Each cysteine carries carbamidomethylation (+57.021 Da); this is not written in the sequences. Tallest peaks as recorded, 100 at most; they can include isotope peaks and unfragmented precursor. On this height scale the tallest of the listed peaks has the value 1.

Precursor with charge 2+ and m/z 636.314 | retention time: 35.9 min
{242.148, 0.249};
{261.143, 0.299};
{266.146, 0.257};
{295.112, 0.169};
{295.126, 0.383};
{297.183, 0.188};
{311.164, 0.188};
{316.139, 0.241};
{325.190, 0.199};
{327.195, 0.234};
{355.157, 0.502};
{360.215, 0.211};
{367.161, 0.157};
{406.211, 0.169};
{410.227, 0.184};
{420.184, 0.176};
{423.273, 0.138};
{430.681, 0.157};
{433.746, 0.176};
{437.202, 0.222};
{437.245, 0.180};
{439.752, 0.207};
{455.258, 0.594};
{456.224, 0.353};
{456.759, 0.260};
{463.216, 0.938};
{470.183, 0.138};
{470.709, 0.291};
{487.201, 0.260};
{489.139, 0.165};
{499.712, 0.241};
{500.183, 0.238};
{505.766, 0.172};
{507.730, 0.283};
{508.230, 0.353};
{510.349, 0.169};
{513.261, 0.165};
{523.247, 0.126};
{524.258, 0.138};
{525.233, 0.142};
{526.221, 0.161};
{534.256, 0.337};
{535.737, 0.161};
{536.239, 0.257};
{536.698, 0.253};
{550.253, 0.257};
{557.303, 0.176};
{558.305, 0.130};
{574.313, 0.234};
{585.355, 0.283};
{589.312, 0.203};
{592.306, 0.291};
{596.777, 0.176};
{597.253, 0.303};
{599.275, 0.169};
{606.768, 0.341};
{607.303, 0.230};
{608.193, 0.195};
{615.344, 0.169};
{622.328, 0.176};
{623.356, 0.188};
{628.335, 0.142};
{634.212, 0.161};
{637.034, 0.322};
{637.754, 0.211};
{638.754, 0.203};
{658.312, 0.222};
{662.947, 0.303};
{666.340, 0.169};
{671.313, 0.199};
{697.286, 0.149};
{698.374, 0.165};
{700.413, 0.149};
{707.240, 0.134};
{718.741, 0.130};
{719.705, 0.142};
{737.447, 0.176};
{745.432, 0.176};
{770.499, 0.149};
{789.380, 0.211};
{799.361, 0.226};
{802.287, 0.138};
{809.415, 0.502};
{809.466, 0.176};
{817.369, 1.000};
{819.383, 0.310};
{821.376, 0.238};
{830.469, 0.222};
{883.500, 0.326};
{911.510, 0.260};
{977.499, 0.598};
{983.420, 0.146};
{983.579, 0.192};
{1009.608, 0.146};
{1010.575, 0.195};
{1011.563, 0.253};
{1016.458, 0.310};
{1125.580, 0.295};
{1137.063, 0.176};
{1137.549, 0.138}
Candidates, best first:
1) VNLQPADAPAFE - likely, 75%
Observed mass: 1270.613 Da
Assignments: 295.126 y_2, 327.195 b_3, 355.157 int PADA, 437.245 b_4-H2O, 455.258 b_4, 463.216 y_4, 523.247 int PADAPA, 534.256 y_5, 623.356 b_6, 799.361 y_8-H2O, 809.415 b_8, 817.369 y_8, 977.499 b_10

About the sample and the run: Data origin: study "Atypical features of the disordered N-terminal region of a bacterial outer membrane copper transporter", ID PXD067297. Derived from Caulobacter vibrioides NA1000. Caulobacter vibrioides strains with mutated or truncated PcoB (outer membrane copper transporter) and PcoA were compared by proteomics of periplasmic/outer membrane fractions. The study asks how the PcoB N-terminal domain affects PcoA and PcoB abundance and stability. The sample: strain: NA1000; medium: PYE. The peptides result from digestion with trypsin. Tandem mass spectra were obtained on timsTOF Pro.